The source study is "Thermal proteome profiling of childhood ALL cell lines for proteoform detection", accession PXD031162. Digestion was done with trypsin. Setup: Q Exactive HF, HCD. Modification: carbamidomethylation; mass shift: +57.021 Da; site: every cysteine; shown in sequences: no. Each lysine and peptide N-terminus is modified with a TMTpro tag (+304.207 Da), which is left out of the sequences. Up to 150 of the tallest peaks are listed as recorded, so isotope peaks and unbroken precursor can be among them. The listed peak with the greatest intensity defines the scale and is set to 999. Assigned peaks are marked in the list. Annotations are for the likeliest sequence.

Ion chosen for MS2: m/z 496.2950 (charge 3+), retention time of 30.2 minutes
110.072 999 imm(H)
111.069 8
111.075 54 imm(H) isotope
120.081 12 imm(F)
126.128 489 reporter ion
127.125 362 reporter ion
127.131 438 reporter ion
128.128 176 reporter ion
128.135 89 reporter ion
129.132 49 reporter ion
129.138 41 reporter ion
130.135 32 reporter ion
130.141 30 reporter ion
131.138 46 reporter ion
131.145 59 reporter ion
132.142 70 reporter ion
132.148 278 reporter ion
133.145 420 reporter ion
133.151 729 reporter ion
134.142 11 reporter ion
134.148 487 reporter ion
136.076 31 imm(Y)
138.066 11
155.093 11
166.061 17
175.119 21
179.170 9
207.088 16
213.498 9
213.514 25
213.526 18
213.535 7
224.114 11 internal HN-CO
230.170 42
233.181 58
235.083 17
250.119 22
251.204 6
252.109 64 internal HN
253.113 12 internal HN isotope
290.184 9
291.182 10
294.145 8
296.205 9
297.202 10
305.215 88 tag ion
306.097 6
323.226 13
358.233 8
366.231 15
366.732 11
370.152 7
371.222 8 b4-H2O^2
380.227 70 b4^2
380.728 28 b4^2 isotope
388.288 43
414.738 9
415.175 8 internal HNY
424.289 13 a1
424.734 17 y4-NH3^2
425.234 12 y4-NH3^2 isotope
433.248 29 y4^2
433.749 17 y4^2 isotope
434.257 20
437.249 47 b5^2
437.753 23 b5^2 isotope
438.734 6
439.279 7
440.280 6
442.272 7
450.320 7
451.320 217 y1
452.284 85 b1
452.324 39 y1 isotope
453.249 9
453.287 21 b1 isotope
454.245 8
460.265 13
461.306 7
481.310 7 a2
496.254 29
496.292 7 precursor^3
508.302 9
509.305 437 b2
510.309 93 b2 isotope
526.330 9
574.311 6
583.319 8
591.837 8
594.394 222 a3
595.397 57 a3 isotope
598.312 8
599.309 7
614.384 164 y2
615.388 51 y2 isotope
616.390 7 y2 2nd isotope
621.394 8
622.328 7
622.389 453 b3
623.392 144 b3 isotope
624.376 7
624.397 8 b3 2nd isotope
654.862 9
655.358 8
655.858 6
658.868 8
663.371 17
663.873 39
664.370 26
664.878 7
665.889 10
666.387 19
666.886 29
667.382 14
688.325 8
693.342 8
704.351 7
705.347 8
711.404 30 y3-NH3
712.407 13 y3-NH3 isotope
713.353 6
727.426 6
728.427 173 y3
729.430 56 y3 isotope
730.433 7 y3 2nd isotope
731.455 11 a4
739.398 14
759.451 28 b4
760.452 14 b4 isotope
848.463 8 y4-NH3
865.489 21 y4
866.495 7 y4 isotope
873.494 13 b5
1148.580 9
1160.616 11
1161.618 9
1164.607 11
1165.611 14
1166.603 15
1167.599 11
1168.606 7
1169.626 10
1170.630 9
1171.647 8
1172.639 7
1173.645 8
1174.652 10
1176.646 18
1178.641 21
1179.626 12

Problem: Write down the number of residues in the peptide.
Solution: Number of residues: 7.

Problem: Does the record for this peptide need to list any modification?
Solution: Nope.

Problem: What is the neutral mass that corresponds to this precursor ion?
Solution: By the relation M = (m/z − 1.00728) × 3, M is 1485.863 Da.

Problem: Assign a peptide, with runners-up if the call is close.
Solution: FGIHNYK (confident)

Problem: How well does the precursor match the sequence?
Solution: m/z (calc) = 496.2936; error = +2.8 ppm.

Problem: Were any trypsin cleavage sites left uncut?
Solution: None.

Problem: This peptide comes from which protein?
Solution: Protein kinase C epsilon type (PRKCE, Q02156), residues 245 to 251.

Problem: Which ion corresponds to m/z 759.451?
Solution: Peak m/z 759.451 -> b4: the first 4 residues (FGIH), charge 1+.